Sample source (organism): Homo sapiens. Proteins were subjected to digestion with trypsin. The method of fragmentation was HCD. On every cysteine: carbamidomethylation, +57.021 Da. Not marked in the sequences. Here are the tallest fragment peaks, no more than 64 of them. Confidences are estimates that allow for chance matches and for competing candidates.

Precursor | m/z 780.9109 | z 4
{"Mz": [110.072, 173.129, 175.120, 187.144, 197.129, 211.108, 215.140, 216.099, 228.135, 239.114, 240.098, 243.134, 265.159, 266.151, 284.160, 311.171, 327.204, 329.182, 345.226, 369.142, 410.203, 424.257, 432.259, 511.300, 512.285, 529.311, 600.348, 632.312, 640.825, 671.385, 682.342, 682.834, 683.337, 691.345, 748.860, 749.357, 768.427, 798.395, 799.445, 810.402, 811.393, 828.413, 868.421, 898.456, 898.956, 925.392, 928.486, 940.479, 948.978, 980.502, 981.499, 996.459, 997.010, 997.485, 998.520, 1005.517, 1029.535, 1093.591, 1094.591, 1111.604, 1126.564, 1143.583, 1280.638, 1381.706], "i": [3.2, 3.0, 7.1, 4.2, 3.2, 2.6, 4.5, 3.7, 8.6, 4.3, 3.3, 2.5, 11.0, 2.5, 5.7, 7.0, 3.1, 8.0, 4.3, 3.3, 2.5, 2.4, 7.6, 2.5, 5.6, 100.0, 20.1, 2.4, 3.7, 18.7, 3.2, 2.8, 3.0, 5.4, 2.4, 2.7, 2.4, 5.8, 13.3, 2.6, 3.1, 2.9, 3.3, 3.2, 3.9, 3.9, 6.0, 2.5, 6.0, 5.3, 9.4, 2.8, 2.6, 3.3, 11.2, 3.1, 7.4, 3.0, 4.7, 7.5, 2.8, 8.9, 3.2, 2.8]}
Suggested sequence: INTLEEQLGLLTSIVDTHNTEQAAPSGLR (confident, 99%)
Modifications: none
Chemical formula: C133H222N38O48
Calculated mass: 3119.6099 Da
Mass error: +1.5 ppm
Bonds covered: 21 of 28
Protein match: GRAM domain-containing protein 2B (GRAMD2B, Q96HH9)
Precursor neutral mass: 3119.614 Da
Fragment annotation: immonium H (110.07) | y1 (175.12) | internal TL-CO (187.14) | internal TL-H2O (197.13) | b2-NH3 (211.11) | internal TL (215.14) | internal NT (216.10) | b2 (228.14) | internal TH (239.11) | internal LE (243.13) | y5++ (265.16) | b3-H2O (311.17) | b3 (329.18) | y3 (345.23) | b4-H2O (424.26) | y4 (432.26) | y5-H2O (511.30) | y5-NH3 (512.29) | y5 (529.31) | y6 (600.35) | y12-NH3++ (632.31) | y12++ (640.83) | y7 (671.39) | b6-H2O (682.34) | y13-NH3++ (682.83) | y13-NH3++ isotope (683.34) | y13++ (691.35) | y14++ (748.86) | y14++ isotope (749.36) | y15++ (798.40) | y8 (799.45) | b7-H2O (810.40) | b7-NH3 (811.39) | b7 (828.41) | y17++ (898.46) | y17++ isotope (898.96) | y9 (928.49) | y18++ (948.98) | b9-H2O (980.50) | b9-NH3 (981.50) | y19-NH3++ (997.01) | b9 (998.52) | y19++ (1005.52) | y10 (1029.54) | b10-H2O (1093.59) | b10 (1111.60) | y11 (1143.58) | y12 (1280.64)